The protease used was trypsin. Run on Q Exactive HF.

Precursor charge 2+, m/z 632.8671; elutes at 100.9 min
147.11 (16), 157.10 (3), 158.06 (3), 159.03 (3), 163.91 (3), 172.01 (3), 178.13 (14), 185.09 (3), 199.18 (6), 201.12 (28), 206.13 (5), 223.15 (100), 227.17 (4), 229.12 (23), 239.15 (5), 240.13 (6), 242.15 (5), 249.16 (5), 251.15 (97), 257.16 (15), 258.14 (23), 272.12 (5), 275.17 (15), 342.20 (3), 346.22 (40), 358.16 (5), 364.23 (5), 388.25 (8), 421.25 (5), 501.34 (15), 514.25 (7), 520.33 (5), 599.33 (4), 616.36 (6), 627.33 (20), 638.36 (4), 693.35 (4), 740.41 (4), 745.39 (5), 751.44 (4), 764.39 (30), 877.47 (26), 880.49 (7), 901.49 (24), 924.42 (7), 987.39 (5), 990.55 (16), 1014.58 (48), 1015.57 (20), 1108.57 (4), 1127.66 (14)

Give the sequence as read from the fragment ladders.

The precursor at m/z 632.8671 with charge 2+ has a neutral mass of 1263.720 Da.

y series, C-terminal end first, starting from the mass of water plus a proton (19.018):
y1 147.11: +128.09 = K
y2 275.17: +128.06 = Q
y3 388.25: +113.08 = L/I
y4 501.34: +113.09 = L/I
y5 616.36: +115.02 = D
y ion 901.49: +285.13 = perhaps E + R, or V + W (order unknown)
y ion 1014.58: +113.09 = L/I
y ion 1127.66: +113.08 = L/I
Remainder from the last y ion to MH+: 137.07 = H

b ladder from the N-terminus, baseline proton = 1.007:
b2 251.15: +250.14 = perhaps H + L/I (order unknown)
b3 364.23: +113.08 = L/I
b4 421.25: +57.02 = G
b5 520.33: +99.08 = V
b7 764.39: +244.06 = perhaps D + E (order unknown)
b8 877.47: +113.08 = L/I
b9 990.55: +113.08 = L/I
From: last b ion; to: whole peptide (MH+ - H2O); difference: 256.17 = perhaps K + Q (order unknown)

Across the two ladders, b 520.33 to the complement of y 616.36: 129.04 = E

The peptide in the match is HLLGVEDLLQK, at 1263.719 Da by calculation. The mass differences alone cannot distinguish L from I.

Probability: 99%
Fragment matches: 147.11 is y1 | 275.17 is y2 | 388.25 is y3 | 501.34 is y4 | 616.36 is y5 | 901.49 is y8 | 1014.58 is y9 | 1127.66 is y10 | 251.15 is b2 | 364.23 is b3 | 421.25 is b4 | 520.33 is b5 | 764.39 is b7 | 877.47 is b8 | 990.55 is b9 | 257.16 is y2-H2O | 258.14 is y2-NH3 | 346.22 is b3-H2O | 223.15 is a2 | 157.10 is GV internal | 199.18 is LL-CO internal | 201.12 is VE-CO internal | 227.17 is LL internal | 229.12 is VE internal | 242.15 is LQ internal | 342.20 is DLL internal | 358.16 is EDL internal